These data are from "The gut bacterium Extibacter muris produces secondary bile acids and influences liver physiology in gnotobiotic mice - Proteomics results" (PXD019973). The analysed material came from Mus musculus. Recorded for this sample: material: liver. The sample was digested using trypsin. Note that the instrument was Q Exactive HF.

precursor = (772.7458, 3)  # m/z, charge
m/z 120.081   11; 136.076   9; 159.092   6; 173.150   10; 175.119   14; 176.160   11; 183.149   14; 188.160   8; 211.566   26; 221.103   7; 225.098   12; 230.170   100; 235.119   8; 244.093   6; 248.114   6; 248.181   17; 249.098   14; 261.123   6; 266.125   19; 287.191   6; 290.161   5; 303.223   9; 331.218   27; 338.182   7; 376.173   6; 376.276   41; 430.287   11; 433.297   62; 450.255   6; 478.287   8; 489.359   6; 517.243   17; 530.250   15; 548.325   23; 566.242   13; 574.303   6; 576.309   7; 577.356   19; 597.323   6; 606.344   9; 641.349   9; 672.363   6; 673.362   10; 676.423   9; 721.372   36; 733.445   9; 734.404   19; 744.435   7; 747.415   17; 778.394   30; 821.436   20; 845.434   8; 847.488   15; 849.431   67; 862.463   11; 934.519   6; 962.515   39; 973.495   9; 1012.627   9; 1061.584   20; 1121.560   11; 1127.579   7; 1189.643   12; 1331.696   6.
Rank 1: [TMT6plex]-TFQDGALVQHQQWDGK[TMT6plex], probability 0.99
Mods: a TMT 6/10/11-plex tag on the N-terminus and a TMT 6/10/11-plex tag on K16; Chemical formula: C98[13C]8H160N26[15N]2O30; Calculated monoisotopic mass: 2315.2064 Da; Matched intensity: 60%; Bond coverage: 14 of 15; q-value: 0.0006; Protein: Fatty acid-binding protein 5 (Fabp5, Q05816); Protein positions: 88-103; Organism: Mus musculus; Order not fixed by the main ion series: H10-Q11
Peak annotations: y1+ 376.276; y2+ 433.297; y3+ 548.325; y4+ 734.404; y5+ 862.463; y7+ 1127.579; b1+ 331.218; b2+ 478.287; b3+ 606.344; b4+ 721.372; b5+ 778.394; b6+ 849.431; b7+ 962.515; b8+ 1061.584; b9+ 1189.643; y5-NH3+ 845.434; y6-NH3+ 973.495; a1+ 303.223; a6+ 821.436; a7+ 934.519; int QD 244.093; int QH 266.125; immonium F 120.081; immonium W 159.092; tag ion 230.170